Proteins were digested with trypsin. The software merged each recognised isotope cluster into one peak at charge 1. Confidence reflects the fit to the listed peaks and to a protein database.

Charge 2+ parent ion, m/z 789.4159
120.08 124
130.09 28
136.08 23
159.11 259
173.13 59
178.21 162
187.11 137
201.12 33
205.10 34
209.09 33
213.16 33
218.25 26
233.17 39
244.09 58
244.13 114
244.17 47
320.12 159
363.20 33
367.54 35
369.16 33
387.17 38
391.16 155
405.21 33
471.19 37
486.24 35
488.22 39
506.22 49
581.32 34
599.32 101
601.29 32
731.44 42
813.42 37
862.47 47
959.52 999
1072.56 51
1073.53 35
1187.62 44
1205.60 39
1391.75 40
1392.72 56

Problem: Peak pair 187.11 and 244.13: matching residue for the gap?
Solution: The match is glycine (G): gap 57.02, residue mass 57.02.

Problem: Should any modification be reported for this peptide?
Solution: Modifications to report: none.

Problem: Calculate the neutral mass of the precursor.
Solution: 1576.817 Da. Working: subtract the proton mass 1.00728 from the m/z, then multiply by 2.

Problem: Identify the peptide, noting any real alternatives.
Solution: SVGFDIPMGTVLVDK
Est. probability: 99%

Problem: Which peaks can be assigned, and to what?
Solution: 120.08 is imm. F; 130.09 is y1-17; 159.11 is a2; 173.13 is internal TV-28; 187.11 is b2; 201.12 is internal TV; 205.10 is internal GF; 213.16 is internal VL; 244.13 is b3; 320.12 is internal GFD; 387.17 is internal PMGT; 488.22 is b5-18; 506.22 is b5; 599.32 is internal PMGTVL; 731.44 is y7; 862.47 is y8; 959.52 is y9

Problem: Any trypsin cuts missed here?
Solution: It has none.

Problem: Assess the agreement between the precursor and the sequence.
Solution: Error in ppm: +0.1 (calculated m/z 789.4158).

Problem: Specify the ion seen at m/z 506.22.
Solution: m/z 506.22 is b5: the first 5 residues (SVGFD), charge 1+.